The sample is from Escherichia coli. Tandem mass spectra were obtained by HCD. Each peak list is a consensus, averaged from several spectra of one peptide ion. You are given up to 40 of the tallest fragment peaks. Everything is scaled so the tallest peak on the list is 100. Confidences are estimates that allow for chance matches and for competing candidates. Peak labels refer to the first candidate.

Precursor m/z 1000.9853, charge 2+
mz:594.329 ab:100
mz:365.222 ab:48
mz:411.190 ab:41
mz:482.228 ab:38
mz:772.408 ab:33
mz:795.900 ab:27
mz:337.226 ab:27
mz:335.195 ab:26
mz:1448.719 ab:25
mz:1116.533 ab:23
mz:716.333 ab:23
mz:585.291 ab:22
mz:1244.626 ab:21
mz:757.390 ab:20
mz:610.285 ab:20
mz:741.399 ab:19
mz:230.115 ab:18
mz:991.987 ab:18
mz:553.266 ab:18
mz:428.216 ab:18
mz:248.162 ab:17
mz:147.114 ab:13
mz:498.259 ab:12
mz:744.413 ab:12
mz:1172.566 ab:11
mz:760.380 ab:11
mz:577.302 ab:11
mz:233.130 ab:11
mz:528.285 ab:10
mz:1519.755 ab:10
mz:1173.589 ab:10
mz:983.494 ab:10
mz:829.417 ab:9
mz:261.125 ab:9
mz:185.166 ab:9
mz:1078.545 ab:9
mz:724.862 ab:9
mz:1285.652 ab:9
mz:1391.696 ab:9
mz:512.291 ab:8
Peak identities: y1 (147.11), y2 (248.16), y3 (335.20), y4 (498.26), y5 (585.29), y6 (716.33), y7 (829.42), y10 (1116.53), y11 (1244.63), y12 (1391.70), y13 (1448.72), y13(2+) (724.86), y14 (1519.76), y14(2+) (760.38), y15(2+) (795.90), b4 (411.19), b5 (482.23), b6 (553.27), b7 (610.29), b12 (1172.57), b13 (1285.65), y9-H2O (983.49), precursor-H2O(2+) (991.99)
Peptide candidates:
  Q[Gln->pyro-Glu]ALDAAGFKDTAIMSYSTK [confident]
PTMs: cyclisation to pyroglutamate on Q1
Formula: C88H137N21O30S
Calculated mass: 1999.9561 Da
Backbone bonds with an ion: 13 of 18
Source protein: Delta-aminolevulinic acid dehydratase (hemB, P0ACB2)
Taxon: Escherichia coli
Order not shown by the fragments: Q1-D4, D10-A12